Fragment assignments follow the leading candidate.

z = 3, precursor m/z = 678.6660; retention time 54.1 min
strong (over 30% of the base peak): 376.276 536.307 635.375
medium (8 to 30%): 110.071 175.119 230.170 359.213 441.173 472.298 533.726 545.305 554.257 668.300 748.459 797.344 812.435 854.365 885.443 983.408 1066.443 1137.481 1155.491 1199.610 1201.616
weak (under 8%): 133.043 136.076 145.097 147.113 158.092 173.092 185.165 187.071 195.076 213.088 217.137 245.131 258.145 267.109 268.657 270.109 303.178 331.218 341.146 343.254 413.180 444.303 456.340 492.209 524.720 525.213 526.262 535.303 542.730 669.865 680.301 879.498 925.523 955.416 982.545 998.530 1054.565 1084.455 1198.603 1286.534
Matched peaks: 376.276 y1 +K[TMT6plex]; 536.307 y2 +C[Carbamidomethyl]; 268.657 y2^2; 635.375 y3 +V; 748.459 y4 +L; 879.498 y5 +M; 441.173 b4; 554.257 b5 +I; 668.300 b6 +N; 797.344 b7 +E; 854.365 b8 +G; 983.408 b9 +E; 492.209 b9^2; 1084.455 b10 +T; 542.730 b10^2; 1155.491 b11 +A; 1286.534 b12 +M; 1066.443 b10-H2O; 533.726 b10-H2O^2; 1137.481 b11-H2O; 413.180 a4; 526.262 a5; 955.416 a9; 145.097 int(TA-CO); 173.092 int(TA); 187.071 int(EG); 217.137 int(ML-CO); 245.131 int(ML); 267.109 int(EH); 110.071 imm. H; 133.043 imm. C(cam); 230.170 whole tag
Match: SSEHINEGETAMLVC[Carbamidomethyl]K[TMT6plex] (prob. 99%)
Mods: carbamidomethylation on C15 and a TMT 6/10/11-plex tag on K16; Formula: C81[13C]4H141N22[15N]O30S2; Mass error: +0.1 ppm; Matched intensity: 71%; Backbone bonds with an ion: 12 of 15; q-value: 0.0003; Protein: Basigin (BSG, P35613); Species: Homo sapiens; Precursor neutral mass: 2032.976 Da

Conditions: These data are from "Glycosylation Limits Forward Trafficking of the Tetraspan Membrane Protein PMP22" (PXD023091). The biological source of the sample is Homo sapiens. Sample conditions: strain: HEK293; material: cell lysate; treatment: anti-myc co-immunoprecipitation (PMP22 bait); extract: anti-myc immunoprecipitate; method: TMT 6-plex, MudPIT LC-MS/MS. Enzymatic digestion was performed using trypsin. Fragmentation was done with HCD.